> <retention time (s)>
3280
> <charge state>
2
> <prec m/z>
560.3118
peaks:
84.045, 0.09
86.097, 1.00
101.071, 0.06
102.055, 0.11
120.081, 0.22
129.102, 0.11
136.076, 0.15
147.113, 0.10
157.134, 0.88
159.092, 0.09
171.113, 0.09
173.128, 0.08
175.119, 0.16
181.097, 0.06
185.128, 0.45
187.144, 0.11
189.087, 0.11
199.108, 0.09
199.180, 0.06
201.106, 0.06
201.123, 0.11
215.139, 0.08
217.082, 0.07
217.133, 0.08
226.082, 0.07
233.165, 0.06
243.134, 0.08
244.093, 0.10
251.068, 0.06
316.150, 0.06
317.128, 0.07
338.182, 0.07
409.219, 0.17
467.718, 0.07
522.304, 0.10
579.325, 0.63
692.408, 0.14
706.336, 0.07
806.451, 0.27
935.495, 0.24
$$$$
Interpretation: ALENLGLAYR
Conf.: firm, 99%
Next best: -
PTMs: none | Monoisotopic mass: 1118.6084 Da | Precursor error: +0.6 ppm | Intensity explained: 73% | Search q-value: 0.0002 | Residues whose order the peaks leave open: A1-L2
Peaks accounted for:
* 175.12 = y1+
* 338.18 = y2+
* 409.22 = y3+
* 522.30 = y4+
* 579.33 = y5+
* 692.41 = y6+
* 806.45 = y7+
* 935.50 = y8+
* 185.13 = b2+
* 157.13 = a2+
* 171.11 = internal-LG
* 215.14 = internal-LE-CO
* 226.08 = internal-EN-H2O
* 243.13 = internal-LE
* 244.09 = internal-EN
* 84.05 = immonium E-H2O
* 86.10 = immonium L/I
* 102.06 = immonium E
* 136.08 = immonium Y

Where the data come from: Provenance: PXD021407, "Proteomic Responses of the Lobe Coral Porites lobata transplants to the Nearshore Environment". Sample: Porites lobata. Experimental condition: material: coral fragment; extract: host S9 post-mitochondrial protein fraction, tryptic digest. Protease for the digest: trypsin. Instrument: Q Exactive, HCD.